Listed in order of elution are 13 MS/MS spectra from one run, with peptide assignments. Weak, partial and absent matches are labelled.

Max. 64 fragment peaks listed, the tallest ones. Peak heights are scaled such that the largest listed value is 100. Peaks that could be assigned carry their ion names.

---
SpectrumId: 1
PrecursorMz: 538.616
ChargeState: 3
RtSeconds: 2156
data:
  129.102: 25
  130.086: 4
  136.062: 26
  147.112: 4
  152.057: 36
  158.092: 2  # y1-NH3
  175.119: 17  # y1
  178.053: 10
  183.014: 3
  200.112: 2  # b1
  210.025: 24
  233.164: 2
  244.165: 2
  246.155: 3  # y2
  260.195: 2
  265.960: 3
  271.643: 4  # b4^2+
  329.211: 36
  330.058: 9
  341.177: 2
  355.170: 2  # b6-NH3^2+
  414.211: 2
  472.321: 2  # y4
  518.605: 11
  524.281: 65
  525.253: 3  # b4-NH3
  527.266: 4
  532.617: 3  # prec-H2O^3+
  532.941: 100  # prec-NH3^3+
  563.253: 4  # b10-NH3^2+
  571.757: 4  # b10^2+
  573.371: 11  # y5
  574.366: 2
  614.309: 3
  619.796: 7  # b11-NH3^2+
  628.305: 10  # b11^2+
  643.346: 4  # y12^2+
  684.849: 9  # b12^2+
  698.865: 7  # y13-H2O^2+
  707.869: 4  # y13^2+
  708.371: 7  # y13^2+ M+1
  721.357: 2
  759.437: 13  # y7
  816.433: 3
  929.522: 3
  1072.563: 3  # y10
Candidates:
  [Carbamyl]-REGRPSEGETLIAR - probable
Intensity explained: 44% | Backbone bonds with an ion: 9 of 13 | Order not shown by the fragments: G3-R4, P5-E7, G8-E9

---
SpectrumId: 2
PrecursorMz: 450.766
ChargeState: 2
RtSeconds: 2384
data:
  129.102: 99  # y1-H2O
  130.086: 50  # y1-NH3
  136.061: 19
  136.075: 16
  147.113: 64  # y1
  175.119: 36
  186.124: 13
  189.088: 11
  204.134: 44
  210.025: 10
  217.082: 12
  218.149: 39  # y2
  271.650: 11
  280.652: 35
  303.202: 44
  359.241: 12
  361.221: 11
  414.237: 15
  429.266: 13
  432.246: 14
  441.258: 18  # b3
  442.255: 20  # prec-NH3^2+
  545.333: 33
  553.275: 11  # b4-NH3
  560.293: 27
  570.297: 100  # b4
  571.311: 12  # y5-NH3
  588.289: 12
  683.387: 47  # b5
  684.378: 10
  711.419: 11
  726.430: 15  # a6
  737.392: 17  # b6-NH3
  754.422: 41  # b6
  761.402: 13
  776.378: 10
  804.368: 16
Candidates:
  [Carbamyl]-RLQELAK - probable
Intensity explained: 54% | Backbone bonds with an ion: 4 of 6 | Order not shown by the fragments: R1-Q3

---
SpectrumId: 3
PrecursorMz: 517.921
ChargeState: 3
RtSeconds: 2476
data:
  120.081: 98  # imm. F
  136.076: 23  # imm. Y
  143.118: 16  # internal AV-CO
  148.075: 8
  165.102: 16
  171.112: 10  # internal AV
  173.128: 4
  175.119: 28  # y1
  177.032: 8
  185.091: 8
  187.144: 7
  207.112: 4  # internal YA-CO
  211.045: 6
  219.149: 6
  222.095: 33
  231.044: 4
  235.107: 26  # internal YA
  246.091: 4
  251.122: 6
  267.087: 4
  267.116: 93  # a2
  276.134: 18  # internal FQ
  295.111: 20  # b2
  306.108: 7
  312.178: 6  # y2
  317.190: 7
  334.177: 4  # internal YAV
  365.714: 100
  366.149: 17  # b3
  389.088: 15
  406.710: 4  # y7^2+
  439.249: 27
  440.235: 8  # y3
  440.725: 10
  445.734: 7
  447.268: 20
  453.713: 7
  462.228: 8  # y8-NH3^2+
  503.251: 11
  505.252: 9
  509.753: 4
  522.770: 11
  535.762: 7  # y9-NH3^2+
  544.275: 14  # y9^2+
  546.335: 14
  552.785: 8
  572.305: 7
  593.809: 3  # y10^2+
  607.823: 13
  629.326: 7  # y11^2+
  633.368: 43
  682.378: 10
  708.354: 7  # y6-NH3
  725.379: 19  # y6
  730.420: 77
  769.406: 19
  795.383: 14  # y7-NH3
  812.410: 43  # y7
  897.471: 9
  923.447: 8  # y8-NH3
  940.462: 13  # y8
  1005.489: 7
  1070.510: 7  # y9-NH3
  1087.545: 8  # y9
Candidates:
  MYAVFQSGGK[Carbamyl]QHR - probable
Intensity explained: 49% | Backbone bonds with an ion: 9 of 12 | Order not shown by the fragments: M1-Y2, G8-K10

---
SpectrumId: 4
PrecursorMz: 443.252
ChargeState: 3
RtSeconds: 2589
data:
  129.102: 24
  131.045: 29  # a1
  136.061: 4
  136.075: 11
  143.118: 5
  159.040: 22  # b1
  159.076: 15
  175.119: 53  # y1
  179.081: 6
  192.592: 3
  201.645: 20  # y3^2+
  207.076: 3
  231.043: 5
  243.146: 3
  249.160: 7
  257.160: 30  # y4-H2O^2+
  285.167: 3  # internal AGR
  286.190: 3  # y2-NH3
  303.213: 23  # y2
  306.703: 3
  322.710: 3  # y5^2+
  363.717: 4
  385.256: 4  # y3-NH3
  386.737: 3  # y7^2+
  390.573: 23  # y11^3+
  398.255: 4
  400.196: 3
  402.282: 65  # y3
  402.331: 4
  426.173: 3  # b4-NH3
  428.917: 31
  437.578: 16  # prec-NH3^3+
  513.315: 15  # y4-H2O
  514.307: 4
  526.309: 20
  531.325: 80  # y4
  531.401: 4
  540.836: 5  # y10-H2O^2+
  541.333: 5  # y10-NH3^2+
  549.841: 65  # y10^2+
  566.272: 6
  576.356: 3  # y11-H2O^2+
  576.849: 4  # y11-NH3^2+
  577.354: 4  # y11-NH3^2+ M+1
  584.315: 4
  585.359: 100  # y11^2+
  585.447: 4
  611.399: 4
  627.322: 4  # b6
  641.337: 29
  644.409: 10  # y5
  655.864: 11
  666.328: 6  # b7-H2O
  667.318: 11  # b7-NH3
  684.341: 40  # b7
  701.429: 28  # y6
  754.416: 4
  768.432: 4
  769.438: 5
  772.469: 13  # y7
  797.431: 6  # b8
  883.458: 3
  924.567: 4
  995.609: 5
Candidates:
  [Carbamyl]-DAGRIAGLEVKR - probable
Intensity explained: 74% | Backbone bonds with an ion: 9 of 11 | Order not shown by the fragments: G3-I5

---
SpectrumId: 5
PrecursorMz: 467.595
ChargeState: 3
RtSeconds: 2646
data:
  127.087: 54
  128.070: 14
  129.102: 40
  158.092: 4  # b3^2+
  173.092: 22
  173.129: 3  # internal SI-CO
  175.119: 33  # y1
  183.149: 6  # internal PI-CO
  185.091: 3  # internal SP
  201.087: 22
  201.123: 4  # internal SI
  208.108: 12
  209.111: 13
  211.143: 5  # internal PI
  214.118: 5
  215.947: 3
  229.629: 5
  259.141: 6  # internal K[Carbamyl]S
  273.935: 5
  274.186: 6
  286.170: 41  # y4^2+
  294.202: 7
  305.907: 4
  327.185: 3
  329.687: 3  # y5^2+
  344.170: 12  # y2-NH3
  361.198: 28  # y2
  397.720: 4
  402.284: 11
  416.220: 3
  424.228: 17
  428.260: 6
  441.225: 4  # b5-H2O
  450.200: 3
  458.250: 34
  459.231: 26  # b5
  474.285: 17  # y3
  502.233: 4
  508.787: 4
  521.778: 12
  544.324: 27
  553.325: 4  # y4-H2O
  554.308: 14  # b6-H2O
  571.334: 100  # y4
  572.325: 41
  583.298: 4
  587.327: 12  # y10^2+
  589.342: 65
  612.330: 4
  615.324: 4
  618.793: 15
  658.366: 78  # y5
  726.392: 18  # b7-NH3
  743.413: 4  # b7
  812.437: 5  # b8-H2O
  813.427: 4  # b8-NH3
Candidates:
  ARSGSIK[Carbamyl]SPIWR - likely

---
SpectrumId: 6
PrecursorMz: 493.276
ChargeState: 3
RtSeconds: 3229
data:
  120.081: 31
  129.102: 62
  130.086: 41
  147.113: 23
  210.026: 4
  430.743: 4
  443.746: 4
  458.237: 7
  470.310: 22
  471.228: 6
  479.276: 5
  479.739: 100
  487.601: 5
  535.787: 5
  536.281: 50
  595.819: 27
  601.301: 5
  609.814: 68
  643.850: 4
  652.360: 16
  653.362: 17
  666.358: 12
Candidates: unidentified

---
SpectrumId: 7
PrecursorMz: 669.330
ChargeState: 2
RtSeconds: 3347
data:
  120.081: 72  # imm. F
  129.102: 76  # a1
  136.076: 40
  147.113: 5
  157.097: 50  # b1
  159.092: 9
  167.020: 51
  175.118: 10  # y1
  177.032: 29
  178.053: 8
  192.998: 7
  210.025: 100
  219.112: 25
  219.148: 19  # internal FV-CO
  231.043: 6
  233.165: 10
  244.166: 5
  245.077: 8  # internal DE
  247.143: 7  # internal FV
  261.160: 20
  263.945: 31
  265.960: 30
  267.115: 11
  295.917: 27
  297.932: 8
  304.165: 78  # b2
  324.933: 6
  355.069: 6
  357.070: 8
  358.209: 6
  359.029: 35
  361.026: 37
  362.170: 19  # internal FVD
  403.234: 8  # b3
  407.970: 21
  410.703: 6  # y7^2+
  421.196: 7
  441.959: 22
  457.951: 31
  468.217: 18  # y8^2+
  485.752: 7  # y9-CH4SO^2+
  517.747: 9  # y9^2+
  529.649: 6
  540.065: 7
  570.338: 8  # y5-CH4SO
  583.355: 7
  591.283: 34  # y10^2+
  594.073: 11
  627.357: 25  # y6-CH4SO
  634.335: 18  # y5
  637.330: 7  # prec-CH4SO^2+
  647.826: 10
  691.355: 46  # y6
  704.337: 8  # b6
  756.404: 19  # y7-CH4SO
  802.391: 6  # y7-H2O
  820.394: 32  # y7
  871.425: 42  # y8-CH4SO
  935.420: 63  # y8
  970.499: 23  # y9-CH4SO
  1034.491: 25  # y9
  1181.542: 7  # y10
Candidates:
  [Carbamyl]-IFVDEGPSM[Oxidation]KR - probable
Intensity explained: 54% | Backbone bonds with an ion: 7 of 10 | Order not shown by the fragments: P7-K10

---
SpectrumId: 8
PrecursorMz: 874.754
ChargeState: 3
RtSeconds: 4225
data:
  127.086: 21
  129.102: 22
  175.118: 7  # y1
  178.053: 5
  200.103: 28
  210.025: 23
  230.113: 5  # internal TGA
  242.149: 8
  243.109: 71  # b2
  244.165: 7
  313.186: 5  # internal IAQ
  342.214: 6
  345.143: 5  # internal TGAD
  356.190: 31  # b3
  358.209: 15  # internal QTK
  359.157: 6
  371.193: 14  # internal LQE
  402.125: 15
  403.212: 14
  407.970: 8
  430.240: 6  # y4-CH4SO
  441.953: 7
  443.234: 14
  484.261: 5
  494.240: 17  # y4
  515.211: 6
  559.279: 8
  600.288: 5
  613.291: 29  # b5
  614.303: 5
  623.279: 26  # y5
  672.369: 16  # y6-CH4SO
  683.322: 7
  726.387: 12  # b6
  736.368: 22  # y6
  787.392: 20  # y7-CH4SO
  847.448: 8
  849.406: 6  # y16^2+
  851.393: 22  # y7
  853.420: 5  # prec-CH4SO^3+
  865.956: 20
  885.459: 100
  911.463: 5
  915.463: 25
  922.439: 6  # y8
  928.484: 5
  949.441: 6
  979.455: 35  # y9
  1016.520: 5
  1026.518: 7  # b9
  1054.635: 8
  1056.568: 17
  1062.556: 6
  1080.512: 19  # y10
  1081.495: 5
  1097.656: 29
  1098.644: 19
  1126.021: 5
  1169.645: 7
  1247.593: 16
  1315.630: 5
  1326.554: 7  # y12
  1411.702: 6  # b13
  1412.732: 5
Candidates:
  [Carbamyl]-AQLQEIAQTKAADMTGADIEAM[Oxidation]TR - probable
Intensity explained: 45% | Backbone bonds with an ion: 16 of 23 | Order not shown by the fragments: A1-Q2, Q4-E5, A7-Q8, K10-A12, A21-T23

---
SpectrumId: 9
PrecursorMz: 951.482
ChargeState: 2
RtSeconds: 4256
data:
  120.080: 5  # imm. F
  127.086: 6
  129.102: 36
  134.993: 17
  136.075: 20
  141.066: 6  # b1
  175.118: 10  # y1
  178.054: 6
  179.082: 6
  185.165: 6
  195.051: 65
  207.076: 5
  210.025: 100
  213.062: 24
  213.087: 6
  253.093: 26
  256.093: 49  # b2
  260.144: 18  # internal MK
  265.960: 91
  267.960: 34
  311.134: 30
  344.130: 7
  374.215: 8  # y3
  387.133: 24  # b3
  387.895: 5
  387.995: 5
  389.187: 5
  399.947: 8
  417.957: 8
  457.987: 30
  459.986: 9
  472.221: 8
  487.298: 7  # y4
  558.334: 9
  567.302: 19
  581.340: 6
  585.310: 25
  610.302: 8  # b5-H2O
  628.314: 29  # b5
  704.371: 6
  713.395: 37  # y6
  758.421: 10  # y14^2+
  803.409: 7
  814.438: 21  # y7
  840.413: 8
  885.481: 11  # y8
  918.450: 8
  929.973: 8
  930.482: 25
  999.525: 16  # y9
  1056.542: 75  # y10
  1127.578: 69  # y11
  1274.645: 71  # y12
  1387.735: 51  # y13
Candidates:
  [Carbamyl]-PDMKLFAGNATPELAQR - probable
Intensity explained: 43% | Backbone bonds with an ion: 14 of 16 | Order not shown by the fragments: P12-E13, A15-Q16

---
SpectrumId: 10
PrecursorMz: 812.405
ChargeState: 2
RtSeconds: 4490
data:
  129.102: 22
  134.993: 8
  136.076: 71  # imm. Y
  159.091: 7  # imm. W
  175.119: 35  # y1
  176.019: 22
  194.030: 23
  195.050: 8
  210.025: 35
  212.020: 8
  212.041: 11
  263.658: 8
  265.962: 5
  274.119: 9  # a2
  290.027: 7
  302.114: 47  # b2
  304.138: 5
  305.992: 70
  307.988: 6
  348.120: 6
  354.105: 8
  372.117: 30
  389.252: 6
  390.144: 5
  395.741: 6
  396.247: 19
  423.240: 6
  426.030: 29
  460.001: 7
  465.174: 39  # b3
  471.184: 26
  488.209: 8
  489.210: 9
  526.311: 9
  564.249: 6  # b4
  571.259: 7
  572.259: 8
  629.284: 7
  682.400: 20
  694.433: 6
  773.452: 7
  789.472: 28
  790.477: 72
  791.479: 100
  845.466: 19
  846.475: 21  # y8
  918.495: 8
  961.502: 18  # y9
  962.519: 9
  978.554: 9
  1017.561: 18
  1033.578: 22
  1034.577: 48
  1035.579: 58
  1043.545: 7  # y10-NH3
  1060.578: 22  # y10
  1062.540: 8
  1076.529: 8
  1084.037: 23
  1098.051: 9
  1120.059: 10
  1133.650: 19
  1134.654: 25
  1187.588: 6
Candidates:
  DWYVVDATGK[Carbamyl]TLGR - unlikely

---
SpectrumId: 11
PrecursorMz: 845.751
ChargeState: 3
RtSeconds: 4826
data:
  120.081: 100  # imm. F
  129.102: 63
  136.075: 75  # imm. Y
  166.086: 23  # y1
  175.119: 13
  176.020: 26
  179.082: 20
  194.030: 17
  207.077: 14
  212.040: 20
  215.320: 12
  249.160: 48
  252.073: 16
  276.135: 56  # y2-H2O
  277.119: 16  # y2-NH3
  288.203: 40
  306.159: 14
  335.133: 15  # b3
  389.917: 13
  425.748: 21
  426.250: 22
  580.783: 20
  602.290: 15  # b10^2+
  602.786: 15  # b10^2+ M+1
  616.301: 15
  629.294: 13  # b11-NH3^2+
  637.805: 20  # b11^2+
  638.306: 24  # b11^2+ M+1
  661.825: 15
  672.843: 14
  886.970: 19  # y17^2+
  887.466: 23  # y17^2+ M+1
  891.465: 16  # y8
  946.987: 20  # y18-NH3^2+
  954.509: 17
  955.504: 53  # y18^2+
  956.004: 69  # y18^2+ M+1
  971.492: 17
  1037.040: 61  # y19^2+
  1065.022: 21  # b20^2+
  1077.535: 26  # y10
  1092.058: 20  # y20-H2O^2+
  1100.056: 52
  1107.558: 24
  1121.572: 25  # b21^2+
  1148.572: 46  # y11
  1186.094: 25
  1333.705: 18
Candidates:
  [Carbamyl]-SGFQYHGRVQALADAAREAGLQF - likely

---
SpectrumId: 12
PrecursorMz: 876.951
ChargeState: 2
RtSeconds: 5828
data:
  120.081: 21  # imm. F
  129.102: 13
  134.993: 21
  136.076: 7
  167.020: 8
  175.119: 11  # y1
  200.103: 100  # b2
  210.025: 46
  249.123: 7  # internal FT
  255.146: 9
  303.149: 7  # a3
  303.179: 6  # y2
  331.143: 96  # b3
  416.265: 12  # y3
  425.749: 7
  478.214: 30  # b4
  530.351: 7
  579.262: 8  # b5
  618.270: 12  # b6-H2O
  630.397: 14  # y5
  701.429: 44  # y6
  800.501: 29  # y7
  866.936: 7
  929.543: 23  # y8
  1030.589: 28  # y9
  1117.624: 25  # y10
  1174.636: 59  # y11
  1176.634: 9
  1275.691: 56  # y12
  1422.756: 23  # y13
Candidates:
  [Carbamyl]-GVMFTGSTEVATLLQR - probable
Intensity explained: 82% | Backbone bonds with an ion: 13 of 15 | Order not shown by the fragments: G1-V2, T12-L13

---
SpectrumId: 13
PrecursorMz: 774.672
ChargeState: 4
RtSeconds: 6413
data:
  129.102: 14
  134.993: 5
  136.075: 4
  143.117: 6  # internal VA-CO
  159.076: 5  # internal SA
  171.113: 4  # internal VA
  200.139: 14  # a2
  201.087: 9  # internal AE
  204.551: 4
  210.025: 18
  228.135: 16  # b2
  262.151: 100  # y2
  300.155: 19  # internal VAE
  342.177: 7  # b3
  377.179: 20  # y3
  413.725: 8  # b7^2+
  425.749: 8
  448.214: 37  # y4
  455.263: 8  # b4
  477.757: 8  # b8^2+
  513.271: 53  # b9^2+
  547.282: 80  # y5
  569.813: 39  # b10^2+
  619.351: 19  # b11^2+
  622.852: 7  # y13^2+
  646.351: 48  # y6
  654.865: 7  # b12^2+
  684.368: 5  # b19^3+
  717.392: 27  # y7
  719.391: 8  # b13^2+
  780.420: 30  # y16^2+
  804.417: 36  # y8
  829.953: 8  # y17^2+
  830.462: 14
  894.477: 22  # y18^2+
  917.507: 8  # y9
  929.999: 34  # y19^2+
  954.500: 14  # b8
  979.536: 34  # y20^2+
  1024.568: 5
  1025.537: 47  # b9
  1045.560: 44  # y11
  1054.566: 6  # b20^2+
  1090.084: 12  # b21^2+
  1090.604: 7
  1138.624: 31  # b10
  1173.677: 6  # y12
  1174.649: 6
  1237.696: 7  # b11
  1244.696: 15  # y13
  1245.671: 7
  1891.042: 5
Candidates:
  [Carbamyl]-ALNLQDKQAIVAEVSEVAKGALSAVVADSR - possible

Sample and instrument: The protein sample was treated with trypsin for digestion. Spectrometer: Q Exactive Plus.